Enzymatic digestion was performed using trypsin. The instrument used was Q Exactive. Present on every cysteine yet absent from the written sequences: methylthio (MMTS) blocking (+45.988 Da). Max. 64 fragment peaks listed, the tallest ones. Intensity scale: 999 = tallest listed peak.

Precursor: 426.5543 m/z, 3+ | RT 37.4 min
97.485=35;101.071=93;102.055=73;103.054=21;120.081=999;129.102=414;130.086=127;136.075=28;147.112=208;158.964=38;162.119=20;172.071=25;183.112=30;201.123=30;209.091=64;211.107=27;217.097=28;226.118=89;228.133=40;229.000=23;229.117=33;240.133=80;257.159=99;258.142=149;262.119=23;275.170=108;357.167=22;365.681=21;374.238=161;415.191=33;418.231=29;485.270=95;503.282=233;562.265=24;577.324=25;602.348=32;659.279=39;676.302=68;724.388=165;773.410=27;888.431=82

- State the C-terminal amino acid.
  Lysine (K)

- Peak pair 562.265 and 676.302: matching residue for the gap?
  A gap of 114.037 fits asparagine (N), residue mass 114.043.

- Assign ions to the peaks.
  101.071	immonium Q
102.055	immonium E
120.081	immonium F
129.102	y1-H2O
130.086	y1-NH3
147.112	y1
172.071	internal GN
201.123	internal VE-CO
211.107	internal VE-H2O
228.133	internal VQ
229.117	internal VE
257.159	y2-H2O
258.142	y2-NH3
262.119	b2
275.170	y2
374.238	y3
415.191	internal NKDG
485.270	y4-H2O
503.282	y4
562.265	b5
602.348	y5
659.279	b6-NH3
676.302	b6
773.410	y7
888.431	y8

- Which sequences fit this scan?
  FNKDGNVEVQK (99%)

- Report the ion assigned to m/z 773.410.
  m/z 773.410: y7, the last 7 residues (GNVEVQK), charge 1+.

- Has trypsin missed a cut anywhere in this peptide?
  It contains 1, located after K3.